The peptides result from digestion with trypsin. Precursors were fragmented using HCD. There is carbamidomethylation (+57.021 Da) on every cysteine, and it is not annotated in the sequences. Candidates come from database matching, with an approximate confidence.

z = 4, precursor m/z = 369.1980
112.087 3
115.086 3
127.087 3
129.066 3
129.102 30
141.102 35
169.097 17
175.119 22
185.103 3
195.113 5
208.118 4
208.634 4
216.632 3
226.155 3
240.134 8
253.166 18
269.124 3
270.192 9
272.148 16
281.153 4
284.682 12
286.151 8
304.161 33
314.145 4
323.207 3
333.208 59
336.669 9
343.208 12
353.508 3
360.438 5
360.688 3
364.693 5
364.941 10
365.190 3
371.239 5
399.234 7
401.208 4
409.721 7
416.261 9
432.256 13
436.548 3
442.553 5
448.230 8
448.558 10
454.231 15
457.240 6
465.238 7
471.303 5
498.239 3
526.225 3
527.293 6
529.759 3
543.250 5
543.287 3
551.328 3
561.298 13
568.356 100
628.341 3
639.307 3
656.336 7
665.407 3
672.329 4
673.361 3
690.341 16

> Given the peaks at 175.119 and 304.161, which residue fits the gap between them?
The gap comes to 129.042. The residue that fits is glutamate (E), residue mass 129.043.

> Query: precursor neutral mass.
(m/z − 1.00728) × 4 = 1472.763 Da.

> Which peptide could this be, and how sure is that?
#1 LREQEKEEKER (0.99)

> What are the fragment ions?
175.119: y1
304.161: y2
432.256: y3
216.632: y3^2
561.298: y4
281.153: y4^2
690.341: y5
409.721: y6^2
454.231: y10^3
270.192: b2
399.234: b3
527.293: b4
656.336: b5
457.240: b7^2
286.151: y2-18
208.118: y3-17^2
543.287: y4-18
272.148: y4-18^2
672.329: y5-18
336.669: y5-18^2
401.208: y6-17^2
465.238: y7-18^2
529.759: y8-17^2
253.166: b2-17
127.087: b2-17^2
639.307: b5-17
448.230: b7-18^2
371.239: a3
628.341: a5
364.693: p-18^4
364.941: p-17^4
543.250: int(REQE)
112.087: immonium R-17
365.190: p-17^4 13C

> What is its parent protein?
Hepatoma-derived growth factor-related protein 2 (HDGFL2, Q7Z4V5), residues 342 to 352.